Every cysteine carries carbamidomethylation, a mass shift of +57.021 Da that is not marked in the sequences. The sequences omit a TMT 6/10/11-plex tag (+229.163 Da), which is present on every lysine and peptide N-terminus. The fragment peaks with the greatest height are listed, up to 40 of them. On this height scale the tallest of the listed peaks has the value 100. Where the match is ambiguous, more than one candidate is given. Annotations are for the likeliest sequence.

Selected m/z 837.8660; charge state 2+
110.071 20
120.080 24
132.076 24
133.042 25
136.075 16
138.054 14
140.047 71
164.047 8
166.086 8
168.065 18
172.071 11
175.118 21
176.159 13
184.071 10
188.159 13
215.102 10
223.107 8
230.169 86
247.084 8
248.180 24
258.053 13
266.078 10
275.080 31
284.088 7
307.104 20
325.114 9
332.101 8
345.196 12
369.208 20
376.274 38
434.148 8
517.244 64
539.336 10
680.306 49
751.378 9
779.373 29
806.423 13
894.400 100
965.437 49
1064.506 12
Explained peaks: 166.086 is y1, 223.107 is y2, 345.196 is b1, 517.244 is b3, 680.306 is b4, 779.373 is b5, 894.400 is b6, 965.437 is b7, 1064.506 is b8, 751.378 is a5, 332.101 is internal CNG, 120.080 is immonium F, 133.042 is immonium C(cam), 136.075 is immonium Y, 230.169 is cleaved tag
Best match: DGDYVDAVNCNGF (prob. 0.99)
Monoisotopic mass: 1673.7194 Da
Error: -1.2 ppm
Share of listed intensity explained: 53%
Cleavages seen: 9 of 12
From protein: Chitin-binding type-2 domain-containing protein (NEMVEDRAFT_v1g180912, A7RQV4)
Location: 459-471
Protein's organism: Nematostella vectensis
Precursor neutral mass: 1673.717 Da

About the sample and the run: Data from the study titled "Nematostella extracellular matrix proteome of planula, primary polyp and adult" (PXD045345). Sample from Nematostella vectensis. The sample: material: decellularized mesoglea (extracellular matrix). For digestion, trypsin was used. Tandem mass spectra were obtained on Q Exactive.